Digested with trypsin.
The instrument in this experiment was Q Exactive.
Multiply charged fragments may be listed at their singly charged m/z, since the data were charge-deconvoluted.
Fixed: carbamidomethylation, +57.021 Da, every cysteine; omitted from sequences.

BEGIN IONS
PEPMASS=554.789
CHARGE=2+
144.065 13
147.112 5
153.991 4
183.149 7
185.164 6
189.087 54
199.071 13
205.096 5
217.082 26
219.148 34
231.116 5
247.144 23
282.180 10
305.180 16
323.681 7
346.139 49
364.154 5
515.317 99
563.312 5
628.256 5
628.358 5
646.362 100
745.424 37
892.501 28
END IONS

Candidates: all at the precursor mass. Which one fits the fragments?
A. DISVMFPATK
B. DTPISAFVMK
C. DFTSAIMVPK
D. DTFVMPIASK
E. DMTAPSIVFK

D

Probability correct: 0.99
Fragment assignments: 147.112: y1, 189.087: a2, 199.071: b2-18, 217.082: b2, 219.148: int. FV-28, 231.116: int. VM, 247.144: int. FV, 282.180: int. PIA, 305.180: y3, 323.681: y6^2, 346.139: b3-18, 364.154: b3, 515.317: y5, 628.358: y6-18, 646.362: y6, 745.424: y7, 892.501: y8